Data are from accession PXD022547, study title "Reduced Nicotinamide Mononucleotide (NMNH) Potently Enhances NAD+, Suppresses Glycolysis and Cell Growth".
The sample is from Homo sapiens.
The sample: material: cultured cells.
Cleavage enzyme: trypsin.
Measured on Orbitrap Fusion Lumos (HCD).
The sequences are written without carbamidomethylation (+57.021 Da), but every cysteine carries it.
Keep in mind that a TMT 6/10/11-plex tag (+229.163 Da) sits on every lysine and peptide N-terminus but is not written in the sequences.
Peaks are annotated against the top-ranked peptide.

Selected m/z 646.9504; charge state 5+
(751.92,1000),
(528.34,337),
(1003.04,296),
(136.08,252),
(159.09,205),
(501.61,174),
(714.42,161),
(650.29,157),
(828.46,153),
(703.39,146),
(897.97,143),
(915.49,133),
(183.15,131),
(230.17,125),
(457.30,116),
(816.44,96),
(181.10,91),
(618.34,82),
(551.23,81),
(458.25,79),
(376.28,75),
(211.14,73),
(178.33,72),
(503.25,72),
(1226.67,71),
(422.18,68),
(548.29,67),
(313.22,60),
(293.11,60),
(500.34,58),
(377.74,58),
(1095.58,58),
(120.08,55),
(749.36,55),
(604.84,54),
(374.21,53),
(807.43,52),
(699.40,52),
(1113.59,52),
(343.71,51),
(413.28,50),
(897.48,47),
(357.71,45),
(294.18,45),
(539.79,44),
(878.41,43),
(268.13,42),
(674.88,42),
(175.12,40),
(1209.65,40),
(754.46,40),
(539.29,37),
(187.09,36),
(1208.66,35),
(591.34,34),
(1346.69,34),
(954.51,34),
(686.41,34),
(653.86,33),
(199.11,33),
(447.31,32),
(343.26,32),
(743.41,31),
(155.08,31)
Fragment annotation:
ion	m/z
y1	175.12
y3	422.18
y4	551.23
y5	650.29
y6	749.36
y7	878.41
y8(2+)	618.34
y9(2+)	674.88
y10(2+)	703.39
y11(2+)	751.92
y11(3+)	501.61
y12(2+)	816.44
y13(2+)	897.97
y14(2+)	954.51
y15(2+)	1003.04
b1	343.26
b2	457.30
b3	528.34
b4	714.42
b5	828.46
b6	915.49
b8	1113.59
b9	1226.67
y12-18(2+)	807.43
b6-18	897.48
b8-18	1095.58
b9-18	1208.66
b9-17	1209.65
a3	500.34
int. PG	155.08
int. PT-18	181.10
int. LP-28	183.15
int. PT	199.11
int. LP	211.14
int. YE	293.11
int. PIY	374.21
int. PIYE	503.25
immonium Y	136.08
immonium W	159.09
whole tag	230.17
Likeliest peptide: INAWNSPTLPIYEPGLKEVVESCR [0.99]
Modifications: only the fixed ones
Molecular formula: C140[13C]8H234N34[15N]2O42S
Calculated monoisotopic mass: 3229.7211 Da
Error: -1.7 ppm
Explained intensity: 81%
From protein: UDP-glucose 6-dehydrogenase (UGDH, O60701)
Protein's organism: Homo sapiens
Observed mass: 3229.716 Da